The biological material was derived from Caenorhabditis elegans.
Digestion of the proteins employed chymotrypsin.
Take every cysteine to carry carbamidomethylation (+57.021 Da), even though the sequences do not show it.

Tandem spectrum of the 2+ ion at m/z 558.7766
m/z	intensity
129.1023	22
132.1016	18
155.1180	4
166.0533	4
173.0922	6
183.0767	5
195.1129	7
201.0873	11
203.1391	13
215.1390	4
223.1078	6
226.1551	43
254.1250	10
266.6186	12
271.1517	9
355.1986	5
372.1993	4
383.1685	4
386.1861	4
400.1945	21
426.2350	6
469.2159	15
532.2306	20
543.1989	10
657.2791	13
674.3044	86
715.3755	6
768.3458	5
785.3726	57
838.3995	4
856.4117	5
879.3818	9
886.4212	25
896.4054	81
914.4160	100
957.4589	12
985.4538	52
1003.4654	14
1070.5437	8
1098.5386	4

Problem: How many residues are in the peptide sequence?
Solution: The peptide is 9 residues long.

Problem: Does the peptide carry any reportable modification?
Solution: Negative.

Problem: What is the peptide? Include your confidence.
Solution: NRECPKEAL (near certain, 99%)

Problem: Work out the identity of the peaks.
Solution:
  132.1016 y1
  173.0922 internal EA-CO
  183.0767 internal EA-H2O
  201.0873 internal EA
  203.1391 y2
  226.1551 internal PK
  254.1250 b2-NH3
  271.1517 b2
  355.1986 internal PKE
  372.1993 a3
  383.1685 b3-NH3
  386.1861 internal CPK
  400.1945 b3
  426.2350 internal PKEA
  543.1989 b4-NH3
  657.2791 b5
  768.3458 b6-NH3
  785.3726 b6
  886.4212 a7
  896.4054 b7-H2O
  914.4160 b7
  957.4589 a8
  985.4538 b8

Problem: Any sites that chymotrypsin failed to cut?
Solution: Count: 0.

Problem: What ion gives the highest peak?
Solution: The peak at m/z 914.4160 is assigned to b7, which represents the first 7 residues (NRECPKE), charge 1+.

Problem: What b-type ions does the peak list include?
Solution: b2, b3, b5, b6, b7 and b8.